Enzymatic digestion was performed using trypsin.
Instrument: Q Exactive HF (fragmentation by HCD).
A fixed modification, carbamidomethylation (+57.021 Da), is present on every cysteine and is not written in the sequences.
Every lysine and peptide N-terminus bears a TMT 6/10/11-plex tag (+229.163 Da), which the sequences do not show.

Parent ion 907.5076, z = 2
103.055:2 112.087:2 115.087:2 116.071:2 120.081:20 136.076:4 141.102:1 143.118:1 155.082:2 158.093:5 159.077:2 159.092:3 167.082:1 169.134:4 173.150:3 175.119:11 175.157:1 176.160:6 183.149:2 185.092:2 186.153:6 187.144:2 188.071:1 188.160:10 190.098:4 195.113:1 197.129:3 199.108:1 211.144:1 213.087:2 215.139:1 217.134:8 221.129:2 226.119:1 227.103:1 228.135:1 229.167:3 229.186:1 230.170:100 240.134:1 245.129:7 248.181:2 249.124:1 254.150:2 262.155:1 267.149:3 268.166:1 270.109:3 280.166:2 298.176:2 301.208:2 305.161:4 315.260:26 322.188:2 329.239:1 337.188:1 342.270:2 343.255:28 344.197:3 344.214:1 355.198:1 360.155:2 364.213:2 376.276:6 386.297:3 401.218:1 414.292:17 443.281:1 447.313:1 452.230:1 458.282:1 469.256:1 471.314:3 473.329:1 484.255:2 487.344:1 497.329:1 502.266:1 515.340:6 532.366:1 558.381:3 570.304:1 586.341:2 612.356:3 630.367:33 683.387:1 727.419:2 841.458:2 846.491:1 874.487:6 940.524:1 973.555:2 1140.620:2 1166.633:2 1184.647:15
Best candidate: IATDPFVGTLTFFR (99%)
Formula: C84[13C]4H133N18[15N]O22
Mass error: +1.6 ppm
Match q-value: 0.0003
Neutral mass: 1813.001 Da
Interpreted peaks: R-NH3 immonium = 112.087 | F immonium = 120.081 | y1-NH3 = 158.093 | internal GT = 159.077 | y1 = 175.119 | internal DP-CO = 185.092 | internal TL-CO = 187.144 | internal TL-H2O = 197.129 | internal DP = 213.087 | internal TL = 215.139 | internal PF-CO = 217.134 | internal TF-CO = 221.129 | intact tag = 230.170 | internal PF = 245.129 | internal TF = 249.124 | y2-NH3 = 305.161 | a1 = 315.260 | y2 = 322.188 | b1 = 343.255 | internal PFV = 344.197 | internal DPF = 360.155 | a2 = 386.297 | internal PFVG = 401.218 | b2 = 414.292 | y3-NH3 = 452.230 | y3 = 469.256 | a3 = 487.344 | b3-H2O = 497.329 | internal PFVGT = 502.266 | b3 = 515.340 | y4 = 570.304 | b4-H2O = 612.356 | b4 = 630.367 | y5 = 683.387 | b5 = 727.419 | y7 = 841.458 | a6 = 846.491 | b6 = 874.487 | y8 = 940.524 | b7 = 973.555 | y10-H2O = 1166.633 | y10 = 1184.647